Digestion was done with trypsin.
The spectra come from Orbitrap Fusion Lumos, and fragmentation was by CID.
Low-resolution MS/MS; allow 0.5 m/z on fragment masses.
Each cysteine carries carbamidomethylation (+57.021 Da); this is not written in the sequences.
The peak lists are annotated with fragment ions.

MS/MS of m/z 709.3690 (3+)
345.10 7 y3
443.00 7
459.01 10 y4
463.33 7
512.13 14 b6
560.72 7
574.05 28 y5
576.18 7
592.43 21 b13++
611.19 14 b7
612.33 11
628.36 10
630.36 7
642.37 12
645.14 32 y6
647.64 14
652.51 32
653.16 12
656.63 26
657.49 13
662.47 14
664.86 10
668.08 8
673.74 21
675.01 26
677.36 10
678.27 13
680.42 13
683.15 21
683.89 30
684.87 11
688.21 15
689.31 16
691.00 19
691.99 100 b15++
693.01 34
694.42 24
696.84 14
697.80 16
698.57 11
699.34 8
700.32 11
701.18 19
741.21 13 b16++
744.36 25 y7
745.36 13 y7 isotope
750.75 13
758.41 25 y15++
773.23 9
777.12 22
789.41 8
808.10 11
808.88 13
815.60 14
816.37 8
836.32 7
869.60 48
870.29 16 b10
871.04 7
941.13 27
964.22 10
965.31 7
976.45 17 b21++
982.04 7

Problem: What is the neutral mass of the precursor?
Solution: A neutral mass of 2125.085 Da follows from (m/z − 1.00728) × 3.

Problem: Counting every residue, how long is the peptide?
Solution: Its length is 22 residues.

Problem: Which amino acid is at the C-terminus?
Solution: Arginine, i.e. R.

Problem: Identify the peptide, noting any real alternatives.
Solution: AQAAAVVSTANQAQAVADNVAR
Chance of being right: 99%

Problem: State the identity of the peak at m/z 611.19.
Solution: Peak at m/z 611.19, assigned b7: the first 7 residues (AQAAAVV), charge 1+.